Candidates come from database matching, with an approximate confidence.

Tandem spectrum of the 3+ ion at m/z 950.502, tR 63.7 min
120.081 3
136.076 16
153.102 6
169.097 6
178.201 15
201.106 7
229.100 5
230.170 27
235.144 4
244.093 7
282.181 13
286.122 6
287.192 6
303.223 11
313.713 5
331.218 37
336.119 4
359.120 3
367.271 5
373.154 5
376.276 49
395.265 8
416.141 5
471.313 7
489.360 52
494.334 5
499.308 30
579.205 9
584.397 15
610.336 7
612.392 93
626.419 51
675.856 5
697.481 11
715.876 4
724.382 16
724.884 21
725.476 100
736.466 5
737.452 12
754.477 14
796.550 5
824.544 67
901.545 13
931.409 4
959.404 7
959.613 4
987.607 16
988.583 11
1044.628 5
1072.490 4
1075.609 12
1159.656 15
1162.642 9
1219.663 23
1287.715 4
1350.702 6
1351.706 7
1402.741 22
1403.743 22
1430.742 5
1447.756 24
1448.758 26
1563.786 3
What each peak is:
- b5, 725.476
- b4, 612.392
- b6, 824.544
- y2, 489.360
- y3, 626.419
- y1, 376.276
- b1, 331.218
- b3, 499.308
- intact tag, 230.170
- y11 isotope, 1448.758
- y11, 1447.756
- y9, 1219.663
- b11 isotope, 1403.743
- b11, 1402.741
- y11 2+ isotope, 724.884
- y11 2+, 724.382
- imm. Y, 136.076
- b7, 987.607
- b9, 1159.656
- a4, 584.397
- y4, 754.477
- PAL internal, 282.181
- y5, 901.545
- y4-NH3, 737.452
- y7, 1075.609
- a1, 303.223
- a5, 697.481
- y6, 988.583
- y8, 1162.642
- PALI internal, 395.265
- PM-CO internal, 201.106
- DQ internal, 244.093
- y9 2+, 610.336
- y10 isotope, 1351.706
- a3, 471.313
- PA internal, 169.097
- PMG internal, 286.122
- y10, 1350.702
- PM internal, 229.100
- b8, 1044.628
- y4-H2O, 736.466
- y11-NH3, 1430.742
- GDQD internal, 416.141
- PMGS internal, 373.154
- y10 2+, 675.856
- y3 2+, 313.713
- a6, 796.550
- PALIV internal, 494.334
- y11-NH3 2+, 715.876
- b10, 1287.715
- YGD internal, 336.119
- a7, 959.613
- imm. F, 120.081
- DQD internal, 359.120
Interpretation: (tmt)-TPALIVYGDQDPMGSSSFQHLK(tmt) - firm
Modifications: a TMT 6/10/11-plex tag on the N-terminus and a TMT 6/10/11-plex tag on K22 | Formula: C122[13C]8H203N29[15N]2O38S | Monoisotopic mass: 2848.4835 Da | Cleavages seen: 20 of 21 | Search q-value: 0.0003 | Protein match: Putative protein-lysine deacylase ABHD14B (Abhd14b, Q8VCR7) | Observed mass: 2848.484 Da | Residues whose order the peaks leave open: P2-A3

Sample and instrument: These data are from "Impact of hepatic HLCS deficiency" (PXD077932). Organism(s): Mus musculus. Sample conditions: run type: fraction series; material: liver; genotype: Hlcs floxed; time: 24 h fasted; tmt mix: eGFP-injected control and iCre-injected Hlcs liver knockout; fraction: 9. The peptides come from proteins digested with trypsin. Instrument: Orbitrap Fusion Lumos; fragmentation: HCD.